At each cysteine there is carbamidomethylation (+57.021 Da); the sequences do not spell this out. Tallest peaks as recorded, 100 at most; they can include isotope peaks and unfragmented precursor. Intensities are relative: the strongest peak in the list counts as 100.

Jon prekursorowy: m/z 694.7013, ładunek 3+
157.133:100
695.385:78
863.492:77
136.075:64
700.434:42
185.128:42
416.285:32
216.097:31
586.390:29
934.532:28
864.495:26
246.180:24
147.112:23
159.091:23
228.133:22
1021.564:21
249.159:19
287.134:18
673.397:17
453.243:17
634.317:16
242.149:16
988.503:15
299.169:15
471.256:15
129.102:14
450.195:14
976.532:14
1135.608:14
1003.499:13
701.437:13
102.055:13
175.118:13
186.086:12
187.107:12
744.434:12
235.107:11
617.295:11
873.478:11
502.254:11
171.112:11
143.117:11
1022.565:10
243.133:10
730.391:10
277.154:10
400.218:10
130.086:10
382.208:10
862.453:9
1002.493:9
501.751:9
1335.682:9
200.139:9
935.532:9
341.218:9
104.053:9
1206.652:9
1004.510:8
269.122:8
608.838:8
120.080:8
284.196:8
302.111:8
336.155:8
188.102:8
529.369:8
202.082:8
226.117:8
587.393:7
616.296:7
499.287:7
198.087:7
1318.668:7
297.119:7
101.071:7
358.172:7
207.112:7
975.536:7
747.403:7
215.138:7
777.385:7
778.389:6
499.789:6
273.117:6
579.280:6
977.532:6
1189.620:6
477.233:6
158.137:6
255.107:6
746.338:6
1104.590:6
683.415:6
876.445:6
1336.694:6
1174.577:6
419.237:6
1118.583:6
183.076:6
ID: AINTAYIEANSAYNGIGIVK
Probability correct: 0.99
Mods: none | Molecular formula: C93H148N24O30 | Calculated mass: 2081.0793 Da | Precursor error: +1.3 ppm | Matched intensity: 70% | Backbone bonds with an ion: 17 of 19 | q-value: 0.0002 | Organism: Marchantia polymorpha | Residues whose order the peaks leave open: A1-I2, G17-I18
Interpreted peaks:
- y1, 147.112
- y2, 246.180
- y4, 416.285
- y5, 529.369
- y6, 586.390
- y7, 700.434
- y8, 863.492
- y9, 934.532
- y10, 1021.564
- y11, 1135.608
- y12, 1206.652
- y13, 1335.682
- b2, 185.128
- b3, 299.169
- b4, 400.218
- b5, 471.256
- b6, 634.317
- b7, 747.403
- b8, 876.445
- y1-H2O, 129.102
- y1-NH3, 130.086
- y11-NH3, 1118.583
- y12-NH3, 1189.620
- y13-NH3, 1318.668
- b4-H2O, 382.208
- b5-H2O, 453.243
- b6-NH3, 617.295
- a2, 157.133
- int. GI-CO, 143.117
- int. GI, 171.112
- int. AN, 186.086
- int. NT-CO, 188.102
- int. NT-H2O, 198.087
- int. IN-CO, 200.139
- int. NS, 202.082
- int. AY-CO, 207.112
- int. IE-CO, 215.138
- int. NT, 216.097
- int. IN, 228.133
- int. AY, 235.107
- int. IE, 243.133
- int. YI-CO, 249.159
- int. ANS-H2O, 255.107
- int. NTA-H2O, 269.122
- int. ANS, 273.117
- int. YI, 277.154
- int. IGI, 284.196
- int. NTA, 287.134
- int. TAY, 336.155
- int. GIGI, 341.218
- int. NTAY, 450.195
- int. AYIE, 477.233
- immonium E, 102.055
- immonium Y, 136.075
- a2 M+1, 158.137
- y6 M+1, 587.393
- y7 M+1, 701.437
- y8 M+1, 864.495
- y9 M+1, 935.532
- y10 M+1, 1022.565
- y13 M+1, 1336.694

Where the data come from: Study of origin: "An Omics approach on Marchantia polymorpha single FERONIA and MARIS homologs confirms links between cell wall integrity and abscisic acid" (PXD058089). The sample under study is from Marchantia polymorpha. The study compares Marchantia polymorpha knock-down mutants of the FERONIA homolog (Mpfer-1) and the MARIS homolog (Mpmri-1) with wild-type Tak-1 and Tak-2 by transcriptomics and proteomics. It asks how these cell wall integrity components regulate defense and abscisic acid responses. Proteins were subjected to digestion with trypsin. Spectra were acquired by HCD fragmentation; the instrument was Q Exactive Plus.